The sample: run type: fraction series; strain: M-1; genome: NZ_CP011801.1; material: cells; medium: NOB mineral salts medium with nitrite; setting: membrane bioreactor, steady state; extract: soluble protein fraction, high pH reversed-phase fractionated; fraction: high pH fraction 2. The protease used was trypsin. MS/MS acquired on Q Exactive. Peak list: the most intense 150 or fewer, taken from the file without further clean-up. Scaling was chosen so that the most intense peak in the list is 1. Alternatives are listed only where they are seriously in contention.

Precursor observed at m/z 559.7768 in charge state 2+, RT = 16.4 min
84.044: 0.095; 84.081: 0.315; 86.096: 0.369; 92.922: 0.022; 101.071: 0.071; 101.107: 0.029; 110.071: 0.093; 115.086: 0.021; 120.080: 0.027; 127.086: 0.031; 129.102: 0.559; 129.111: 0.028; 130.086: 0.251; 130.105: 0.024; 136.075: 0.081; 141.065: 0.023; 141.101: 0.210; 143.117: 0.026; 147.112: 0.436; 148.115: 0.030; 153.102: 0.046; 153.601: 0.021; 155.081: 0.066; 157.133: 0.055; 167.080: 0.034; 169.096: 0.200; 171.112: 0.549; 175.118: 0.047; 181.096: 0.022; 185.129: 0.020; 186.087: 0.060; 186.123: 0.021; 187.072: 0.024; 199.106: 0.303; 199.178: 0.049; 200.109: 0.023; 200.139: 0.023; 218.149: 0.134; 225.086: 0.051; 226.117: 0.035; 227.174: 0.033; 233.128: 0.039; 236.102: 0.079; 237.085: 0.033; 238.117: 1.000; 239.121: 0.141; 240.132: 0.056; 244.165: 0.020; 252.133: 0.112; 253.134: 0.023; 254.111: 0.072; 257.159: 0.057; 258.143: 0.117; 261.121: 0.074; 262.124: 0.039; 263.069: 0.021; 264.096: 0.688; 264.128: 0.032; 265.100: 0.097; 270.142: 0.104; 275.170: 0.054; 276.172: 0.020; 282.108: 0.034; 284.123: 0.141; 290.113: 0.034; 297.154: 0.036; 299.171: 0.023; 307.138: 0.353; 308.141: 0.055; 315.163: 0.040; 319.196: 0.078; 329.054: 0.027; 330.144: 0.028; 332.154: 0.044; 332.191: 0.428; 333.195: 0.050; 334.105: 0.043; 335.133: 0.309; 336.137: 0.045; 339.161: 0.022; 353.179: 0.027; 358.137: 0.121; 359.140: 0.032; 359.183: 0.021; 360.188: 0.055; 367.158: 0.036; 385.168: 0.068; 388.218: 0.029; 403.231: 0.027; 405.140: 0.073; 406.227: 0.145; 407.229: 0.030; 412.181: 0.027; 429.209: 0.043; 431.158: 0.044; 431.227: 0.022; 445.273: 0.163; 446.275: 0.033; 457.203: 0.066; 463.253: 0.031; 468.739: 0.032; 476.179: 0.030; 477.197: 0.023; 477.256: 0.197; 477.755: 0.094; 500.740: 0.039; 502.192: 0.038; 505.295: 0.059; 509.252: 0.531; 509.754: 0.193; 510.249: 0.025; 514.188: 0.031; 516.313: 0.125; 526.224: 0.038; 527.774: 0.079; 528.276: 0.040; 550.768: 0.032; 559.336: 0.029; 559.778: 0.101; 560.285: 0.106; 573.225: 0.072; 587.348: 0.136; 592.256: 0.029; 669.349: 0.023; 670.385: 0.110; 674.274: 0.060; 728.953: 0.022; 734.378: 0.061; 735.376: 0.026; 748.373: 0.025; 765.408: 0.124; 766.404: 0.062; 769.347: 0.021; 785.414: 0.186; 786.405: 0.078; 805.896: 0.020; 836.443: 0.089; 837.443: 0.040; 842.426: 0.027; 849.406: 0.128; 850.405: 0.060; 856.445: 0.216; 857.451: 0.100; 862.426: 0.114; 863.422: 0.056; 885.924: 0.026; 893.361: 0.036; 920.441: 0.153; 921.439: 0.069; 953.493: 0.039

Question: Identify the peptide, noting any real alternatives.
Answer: TPADM(ox)AAIGQK
Certainty: high, 99%
Also possible: none close

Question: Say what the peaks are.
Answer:
y1	147.112
y2	275.170
y3	332.191
y4	445.273
y5	516.313
y6	587.348
y7	734.378
y8	849.406
y9	920.441
y10++	509.252
b2	199.106
b3	270.142
b4	385.168
b7	674.274
y1-H2O	129.102
y1-NH3	130.086
y2-H2O	257.159
y2-NH3	258.143
y3-NH3	315.163
y7-CH4SO	670.385
y7-NH3++	359.183
y8-CH4SO	785.414
y9-CH4SO	856.445
y10-CH4SO	953.493
y10-CH4SO++	477.256
y10-NH3++	500.740
b2-H2O	181.096
b3-H2O	252.133
b4-H2O	367.158
b5-H2O	514.188
b8-H2O	769.347
a2	171.112
p-CH4SO++	527.774
p-H2O++	550.768
p++	559.778
int PAD	284.123
int M(ox)AA	290.113
int IGQ	299.171
int ADM(ox)	334.105
int ADM(ox)A	405.140
int PADM(ox)	431.158
int PADM(ox)A	502.192
int PADM(ox)AA	573.225
Q-NH3 immonium	84.044
K-NH3 immonium	84.081
L/I immonium	86.096
Q immonium	101.071
K immonium	101.107
y1-H2O iso1	130.105
y1 iso1	148.115
b2 iso1	200.109
b3-H2O iso1	253.134
y2 iso1	276.172
y3 iso1	333.195
y4 iso1	446.275
y10-CH4SO++ iso1	477.755
y10++ iso1	509.754
p-CH4SO++ iso1	528.276
p++ iso1	560.285
y7 iso1	735.376
y8 iso1	850.405
y9-CH4SO iso1	857.451
y9 iso1	921.439

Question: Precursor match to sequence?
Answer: -4.2 ppm, based on a calculated m/z of 559.7792.

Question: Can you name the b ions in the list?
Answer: b2, b3, b4 and b7.

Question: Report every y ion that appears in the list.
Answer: y1, y2, y3, y4, y5, y6, y7, y8, y9 and y10.